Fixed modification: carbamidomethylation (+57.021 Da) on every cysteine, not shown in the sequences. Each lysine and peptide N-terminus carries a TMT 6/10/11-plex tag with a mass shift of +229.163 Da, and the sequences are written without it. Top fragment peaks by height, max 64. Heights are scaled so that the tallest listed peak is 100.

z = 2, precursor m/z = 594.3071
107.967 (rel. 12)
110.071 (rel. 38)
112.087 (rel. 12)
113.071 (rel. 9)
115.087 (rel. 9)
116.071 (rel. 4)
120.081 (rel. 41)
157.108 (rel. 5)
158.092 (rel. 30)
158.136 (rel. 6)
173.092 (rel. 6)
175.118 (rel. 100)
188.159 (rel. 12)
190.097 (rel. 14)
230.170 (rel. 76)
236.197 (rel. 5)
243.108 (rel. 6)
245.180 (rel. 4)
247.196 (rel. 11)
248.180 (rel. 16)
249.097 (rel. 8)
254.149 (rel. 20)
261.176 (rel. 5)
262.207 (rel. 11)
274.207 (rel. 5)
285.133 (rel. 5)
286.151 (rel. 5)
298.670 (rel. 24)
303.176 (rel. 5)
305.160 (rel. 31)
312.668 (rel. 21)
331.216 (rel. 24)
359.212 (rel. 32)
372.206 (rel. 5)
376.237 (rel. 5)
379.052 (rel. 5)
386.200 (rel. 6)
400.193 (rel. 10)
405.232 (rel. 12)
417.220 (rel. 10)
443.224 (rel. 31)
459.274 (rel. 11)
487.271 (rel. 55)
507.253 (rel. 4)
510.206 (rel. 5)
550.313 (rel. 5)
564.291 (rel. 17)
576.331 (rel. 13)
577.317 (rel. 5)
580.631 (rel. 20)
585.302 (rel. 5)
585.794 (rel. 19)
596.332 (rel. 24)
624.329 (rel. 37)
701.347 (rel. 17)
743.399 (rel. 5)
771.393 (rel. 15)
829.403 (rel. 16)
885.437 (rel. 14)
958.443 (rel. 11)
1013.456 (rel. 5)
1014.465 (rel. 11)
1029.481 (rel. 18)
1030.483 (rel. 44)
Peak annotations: 175.118 is y1+ +R | 303.176 is y2+ +Q | 417.220 is y3+ +N | 564.291 is y4+ +F | 701.347 is y5+ +H | 829.403 is y6+ +Q | 359.212 is b1+ +E | 487.271 is b2+ +Q | 624.329 is b3+ +H | 771.393 is b4+ +F | 386.200 is b4++ | 885.437 is b5+ +N | 443.224 is b5++ | 507.253 is b6++ +Q | 157.108 is y1-H2O+ | 158.092 is y1-NH3+ | 286.151 is y2-NH3+ | 400.193 is y3-NH3+ | 331.216 is a1+ | 459.274 is a2+ | 596.332 is a3+ | 743.399 is a4+ | 585.302 is p-H2O++ | 585.794 is p-NH3++ | 243.108 is int. NQ | 285.133 is int. HF | 110.071 is imm. H | 112.087 is imm. R-NH3 | 120.081 is imm. F | 230.170 is tag ion
Hits: {"EQHFNQR": "99%"}
Elemental formula: C48[13C]4H79N16[15N]O15; Calculated monoisotopic mass: 1186.6046 Da; Precursor mass error: -4.2 ppm; Explained intensity: 63%; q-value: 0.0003; Organism: Mus musculus; Observed mass: 1186.600 Da

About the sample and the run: The sample under study is from Mus musculus. Recorded for this sample: material: CD4+ T cell blasts; extract: streptavidin affinity purification; mixed: p110δ-AviTag vs control pull-down, unstimulated vs TCR-stimulated. The peptides result from digestion with trypsin. Instrument: Q Exactive Plus, HCD.